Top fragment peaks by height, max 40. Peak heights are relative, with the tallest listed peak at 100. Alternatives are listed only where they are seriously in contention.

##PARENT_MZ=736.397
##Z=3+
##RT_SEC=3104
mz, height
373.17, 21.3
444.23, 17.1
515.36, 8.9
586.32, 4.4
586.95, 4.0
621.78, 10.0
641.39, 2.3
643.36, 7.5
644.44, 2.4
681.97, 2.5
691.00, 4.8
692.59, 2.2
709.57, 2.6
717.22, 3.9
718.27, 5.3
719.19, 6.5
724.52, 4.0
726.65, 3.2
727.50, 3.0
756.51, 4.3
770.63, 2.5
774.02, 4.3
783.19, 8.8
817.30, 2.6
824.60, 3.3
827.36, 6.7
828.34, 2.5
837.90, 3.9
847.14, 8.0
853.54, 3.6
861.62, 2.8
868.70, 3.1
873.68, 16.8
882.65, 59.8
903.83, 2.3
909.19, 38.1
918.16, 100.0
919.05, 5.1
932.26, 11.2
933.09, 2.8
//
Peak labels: 918.16 (b18^2) | 882.65 (b17^2) | 909.19 (b18-18^2) | 373.17 (y3) | 444.23 (y4) | 873.68 (b17-18^2) | 515.36 (y5) | 783.19 (b15^2) | 847.14 (b16^2) | 643.36 (y6) | 827.36 (y8) | 691.00 (b13^2) | 756.51 (y7) | 824.60 (b8) | 828.34 (y8 13C) | 644.44 (y6 13C) | 641.39 (b12^2) | 692.59 (y13^2)
Best candidate: RADGTPLIVNDEVAIQAAPTR
Assignment confidence: very high, 99%
Other contenders: n/a
Modifications: none
Elemental formula: C94H159N29O32
Cleavages seen: 8 of 20
Organism: Butyrivibrio fibrisolvens
Precursor neutral mass: 2206.169 Da
Residues whose order the peaks leave open: R1-I8, V9-E12, P19-R21

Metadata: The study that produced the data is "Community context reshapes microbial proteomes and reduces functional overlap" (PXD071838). Pellets sonicated, supernatant proteins enriched with StrataClean beads; SDS-PAGE lanes cut and in-gel digested (pairwise pellets: S-Trap plus basic pH RP fractionation). C18 nanoLC 100 min gradient, CID on LTQ Orbitrap, Orbitrap Velos Pro or Orbitrap Elite. Proteins were proteolysed with trypsin. The method of fragmentation was CID. Fragment tolerance: 0.5 m/z.